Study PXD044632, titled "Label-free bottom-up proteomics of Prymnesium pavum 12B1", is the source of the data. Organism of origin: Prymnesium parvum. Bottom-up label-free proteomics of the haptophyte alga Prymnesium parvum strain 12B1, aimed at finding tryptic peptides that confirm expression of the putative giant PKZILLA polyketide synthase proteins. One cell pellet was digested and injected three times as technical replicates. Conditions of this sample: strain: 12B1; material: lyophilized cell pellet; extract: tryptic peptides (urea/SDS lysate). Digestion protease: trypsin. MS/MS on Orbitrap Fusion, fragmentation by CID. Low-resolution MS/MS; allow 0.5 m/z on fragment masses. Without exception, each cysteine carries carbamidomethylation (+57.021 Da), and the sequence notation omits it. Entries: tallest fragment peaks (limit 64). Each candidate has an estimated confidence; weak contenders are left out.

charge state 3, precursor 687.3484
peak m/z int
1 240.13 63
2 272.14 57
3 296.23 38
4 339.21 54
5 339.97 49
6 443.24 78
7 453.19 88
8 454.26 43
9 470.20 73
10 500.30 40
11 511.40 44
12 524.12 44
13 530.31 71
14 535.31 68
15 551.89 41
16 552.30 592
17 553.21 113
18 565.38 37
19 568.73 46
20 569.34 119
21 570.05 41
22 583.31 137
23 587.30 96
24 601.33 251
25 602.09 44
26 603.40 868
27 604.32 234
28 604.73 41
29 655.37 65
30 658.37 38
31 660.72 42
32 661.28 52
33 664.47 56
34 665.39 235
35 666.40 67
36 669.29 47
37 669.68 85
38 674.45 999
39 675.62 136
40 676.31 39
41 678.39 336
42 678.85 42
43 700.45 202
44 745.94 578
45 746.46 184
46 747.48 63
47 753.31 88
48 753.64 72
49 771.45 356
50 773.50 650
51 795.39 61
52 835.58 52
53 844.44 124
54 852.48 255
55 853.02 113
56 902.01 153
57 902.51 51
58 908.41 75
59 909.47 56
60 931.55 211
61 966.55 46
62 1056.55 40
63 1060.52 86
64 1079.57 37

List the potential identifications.
EQVNVLGLADDIDSYRPR 99%

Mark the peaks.
  552.30 b5-H2O
  745.94 y13++
  678.39 y5
  852.48 y15++
  665.39 b6-H2O
  902.01 y16++
  553.21 b5-H2O iso1
  453.19 b4-H2O
  240.13 b2-H2O
  795.39 y14++
  272.14 y2
  339.21 b3-H2O

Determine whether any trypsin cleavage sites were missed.
Zero.

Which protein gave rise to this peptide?
RNA helicase (AB1Y20_000349, A0AB34K638), residues 82 to 99.

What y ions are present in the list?
y2, y5, y13, y14, y15 and y16.